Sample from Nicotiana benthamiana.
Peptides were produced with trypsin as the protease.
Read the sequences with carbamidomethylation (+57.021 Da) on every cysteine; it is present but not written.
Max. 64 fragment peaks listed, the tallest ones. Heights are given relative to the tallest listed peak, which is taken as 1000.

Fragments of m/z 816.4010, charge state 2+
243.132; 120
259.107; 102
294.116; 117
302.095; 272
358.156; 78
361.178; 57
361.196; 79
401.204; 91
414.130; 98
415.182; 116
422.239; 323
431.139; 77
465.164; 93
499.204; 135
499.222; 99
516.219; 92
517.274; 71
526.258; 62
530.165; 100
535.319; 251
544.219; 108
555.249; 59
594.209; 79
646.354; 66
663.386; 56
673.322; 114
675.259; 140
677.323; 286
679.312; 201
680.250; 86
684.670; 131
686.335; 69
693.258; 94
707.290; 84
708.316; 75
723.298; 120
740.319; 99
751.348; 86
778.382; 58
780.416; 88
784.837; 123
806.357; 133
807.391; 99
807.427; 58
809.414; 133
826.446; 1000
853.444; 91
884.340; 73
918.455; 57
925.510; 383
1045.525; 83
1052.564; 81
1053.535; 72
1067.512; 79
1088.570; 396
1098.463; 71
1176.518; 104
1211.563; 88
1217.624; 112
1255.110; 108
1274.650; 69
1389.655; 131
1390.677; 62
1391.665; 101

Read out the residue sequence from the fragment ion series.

Since the precursor at m/z 816.4010 has charge 2+, its neutral mass is 1630.787 Da.

y ions read from the C-terminal end; the starting point is water plus a proton (19.018):
y(n) 422.239: +403.221 = a gap, not read here
y(n) 535.319: +113.080 = L/I
y(n) 663.386: +128.067 = Q
y(n) 826.446: +163.060 = Y
y(n) 925.510: +99.064 = V
y(n) 1088.570: +163.060 = Y
y(n) 1217.624: +129.054 = E
y(n) 1274.650: +57.026 = G
What remains between the final y ion and the whole peptide (MH+)? 357.14 = a gap, not read here

We read the b series from the N-terminus, starting from a proton (1.007):
b2 243.132: +242.125 = tentatively E + L/I, or K + N, order unknown
b3 358.156: +115.024 = perhaps D
b4 415.182: +57.026 = G
b5 544.219: +129.037 = E
b6 707.290: +163.071 = Y
b7 806.357: +99.067 = V

That gives [242.125 Da][115.024 Da]GEYVYQL[403.221 Da]; these steps do not settle the rest. Any L could be I.

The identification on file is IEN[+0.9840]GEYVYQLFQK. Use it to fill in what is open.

Gap 242.125 -> IE (242.127)
Gap 115.024 -> N[+0.9840] (115.027)
Gap 403.221 -> FQK (403.222)
Whole peptide: calculated 1630.788 Da, measured 1630.787.

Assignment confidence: very high
Peaks accounted for:
826.446 → y6
1088.570 → y8
925.510 → y7
422.239 → y3
302.095 → EN[+0.9840]G internal
535.319 → y4
806.357 → b7
809.414 → y6-NH3
1389.655 → y11
243.132 → b2
415.182 → b4
1217.624 → y9
544.219 → b5
807.391 → prec-H2O++
465.164 → N[+0.9840]GEY internal
751.348 → y12-NH3++
707.290 → b6
358.156 → b3
431.139 → EN[+0.9840]GE internal
517.274 → QLFQ internal
686.335 → y11-H2O++
1274.650 → y10
646.354 → y5-NH3
663.386 → y5